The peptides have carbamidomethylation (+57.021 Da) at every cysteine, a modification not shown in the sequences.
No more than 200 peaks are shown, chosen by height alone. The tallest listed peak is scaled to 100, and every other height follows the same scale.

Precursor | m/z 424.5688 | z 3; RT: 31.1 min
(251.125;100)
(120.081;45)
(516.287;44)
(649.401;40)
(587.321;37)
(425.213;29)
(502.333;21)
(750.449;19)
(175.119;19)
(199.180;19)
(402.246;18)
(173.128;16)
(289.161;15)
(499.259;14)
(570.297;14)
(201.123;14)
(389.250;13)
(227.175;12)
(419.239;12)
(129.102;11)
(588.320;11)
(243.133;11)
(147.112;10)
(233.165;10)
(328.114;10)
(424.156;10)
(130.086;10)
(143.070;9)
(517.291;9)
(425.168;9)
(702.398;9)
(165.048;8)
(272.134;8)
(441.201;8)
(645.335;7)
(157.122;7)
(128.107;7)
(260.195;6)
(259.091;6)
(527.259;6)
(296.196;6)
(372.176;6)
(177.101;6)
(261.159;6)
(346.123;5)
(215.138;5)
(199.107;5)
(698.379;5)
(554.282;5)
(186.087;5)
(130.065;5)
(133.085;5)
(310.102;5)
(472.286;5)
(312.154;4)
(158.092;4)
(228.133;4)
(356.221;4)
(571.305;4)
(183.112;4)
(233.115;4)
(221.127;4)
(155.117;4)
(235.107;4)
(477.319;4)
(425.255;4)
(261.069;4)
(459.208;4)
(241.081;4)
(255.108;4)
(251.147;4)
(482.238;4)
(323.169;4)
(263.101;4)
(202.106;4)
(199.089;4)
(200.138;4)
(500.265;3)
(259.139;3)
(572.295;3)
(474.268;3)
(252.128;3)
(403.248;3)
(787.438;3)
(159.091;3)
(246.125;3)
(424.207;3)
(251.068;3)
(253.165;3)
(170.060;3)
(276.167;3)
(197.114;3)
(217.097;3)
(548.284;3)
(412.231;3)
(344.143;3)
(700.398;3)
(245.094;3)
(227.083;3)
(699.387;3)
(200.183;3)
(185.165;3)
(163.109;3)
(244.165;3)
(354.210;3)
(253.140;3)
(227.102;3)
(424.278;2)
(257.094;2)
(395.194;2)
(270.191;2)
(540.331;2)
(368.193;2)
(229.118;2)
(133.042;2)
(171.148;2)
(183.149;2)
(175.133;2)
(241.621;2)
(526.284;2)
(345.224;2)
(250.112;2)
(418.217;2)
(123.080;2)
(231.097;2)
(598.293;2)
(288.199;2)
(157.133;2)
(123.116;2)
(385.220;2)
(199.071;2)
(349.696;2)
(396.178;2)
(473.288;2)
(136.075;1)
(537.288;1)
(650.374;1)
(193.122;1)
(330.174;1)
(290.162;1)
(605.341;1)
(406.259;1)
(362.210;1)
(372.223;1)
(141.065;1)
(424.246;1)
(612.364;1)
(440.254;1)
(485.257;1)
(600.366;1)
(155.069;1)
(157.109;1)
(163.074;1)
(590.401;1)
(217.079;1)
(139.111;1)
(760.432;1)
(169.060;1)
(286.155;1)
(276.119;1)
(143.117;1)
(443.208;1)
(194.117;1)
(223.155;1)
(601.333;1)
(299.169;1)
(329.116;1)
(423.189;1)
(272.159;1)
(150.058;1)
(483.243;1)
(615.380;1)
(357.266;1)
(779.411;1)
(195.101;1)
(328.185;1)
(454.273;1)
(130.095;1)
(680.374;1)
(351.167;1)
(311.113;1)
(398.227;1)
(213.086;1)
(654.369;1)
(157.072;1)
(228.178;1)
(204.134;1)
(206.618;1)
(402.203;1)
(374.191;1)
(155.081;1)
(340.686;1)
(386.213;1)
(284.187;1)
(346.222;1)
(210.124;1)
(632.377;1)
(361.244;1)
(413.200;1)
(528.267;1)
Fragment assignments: y1 +R (175.119); y2 +N (289.161); y3 +L (402.246); y4 +N (516.287); y5 +A (587.321); y6 +I (700.398); y7 +S (787.438); b2 +LL (227.175); b3 +E (356.221); b4 +E (485.257); b5 +S (572.295); y1-H2O (157.109); y1-NH3 (158.092); y2-NH3 (272.134); y3-NH3 (385.220); y4-NH3 (499.259); y5-NH3 (570.297); b5-H2O (554.282); a2 (199.180); SIA internal (272.159); IAN internal (299.169); EES-H2O internal (328.114); EES internal (346.123); LEE internal (372.176); LEES internal (459.208); a2 iso1 (200.183); b2 iso1 (228.178); y2 iso1 (290.162); EES-H2O internal iso1 (329.116); y3 iso1 (403.248); y4-NH3 iso1 (500.265); y4 iso1 (517.291); y5-NH3 iso1 (571.305); y5 iso1 (588.320)
Likeliest peptide: LLEESIANLNR [0.99]
Theoretical neutral mass: 1270.6881 Da; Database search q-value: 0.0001; Source protein: Glucocorticoid receptor (NR3C1, P04150); Protein positions: 121-131; Measured neutral mass: 1270.685 Da

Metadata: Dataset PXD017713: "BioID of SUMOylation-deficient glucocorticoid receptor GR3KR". The sample under study is from Homo sapiens. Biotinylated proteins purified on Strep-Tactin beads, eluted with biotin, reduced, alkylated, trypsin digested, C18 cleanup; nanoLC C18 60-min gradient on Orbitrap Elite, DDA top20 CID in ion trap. Conditions of this sample: strain: Flp-In 293 T-REx; material: cells; genotype: BirA*-GR3KR SUMOylation-deficient glucocorticoid receptor (K277,293,703R), tetracycline-inducible; treatment: dexamethasone; time: 6 h; extract: Strep-Tactin biotin pull-down. The digestion used trypsin. MS instrument: LTQ Orbitrap Elite | fragmentation: HCD.